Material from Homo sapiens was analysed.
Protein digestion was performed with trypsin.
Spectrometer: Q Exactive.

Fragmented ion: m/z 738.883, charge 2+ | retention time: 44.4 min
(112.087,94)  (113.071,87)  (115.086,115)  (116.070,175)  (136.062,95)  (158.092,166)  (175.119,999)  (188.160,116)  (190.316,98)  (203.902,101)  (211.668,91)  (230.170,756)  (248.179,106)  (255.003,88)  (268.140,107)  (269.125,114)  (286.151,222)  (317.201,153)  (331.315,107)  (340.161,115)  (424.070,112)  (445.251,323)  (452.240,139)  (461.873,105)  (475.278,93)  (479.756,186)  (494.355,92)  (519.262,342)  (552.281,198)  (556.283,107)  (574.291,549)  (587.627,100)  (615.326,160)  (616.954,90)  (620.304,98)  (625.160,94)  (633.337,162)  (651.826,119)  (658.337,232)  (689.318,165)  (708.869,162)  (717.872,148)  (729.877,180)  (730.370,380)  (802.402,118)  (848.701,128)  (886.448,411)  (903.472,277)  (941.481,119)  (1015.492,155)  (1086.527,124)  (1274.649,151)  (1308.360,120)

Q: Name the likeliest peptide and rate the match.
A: {"(tmt)-SSDRLDEAAQR": 0.99}

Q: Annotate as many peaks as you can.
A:
112.087 → imm R-17
158.092 → y1-17
175.119 → y1
230.170 → tag ion
286.151 → y2-17
317.201 → b1
445.251 → y4
452.240 → b6(2+)
479.756 → y8(2+)
519.262 → b3
552.281 → b8(2+)
556.283 → y5-18
574.291 → y5
651.826 → b10(2+)
658.337 → b4-17
689.318 → y6
729.877 → p-18(2+)
730.370 → p-17(2+)
802.402 → y7
886.448 → b6-17
903.472 → b6
941.481 → y8-17
1015.492 → b7-17
1086.527 → b8-17

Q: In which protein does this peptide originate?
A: Pre-mRNA-splicing factor SYF1 (XAB2, Q9HCS7), residues 189 to 199.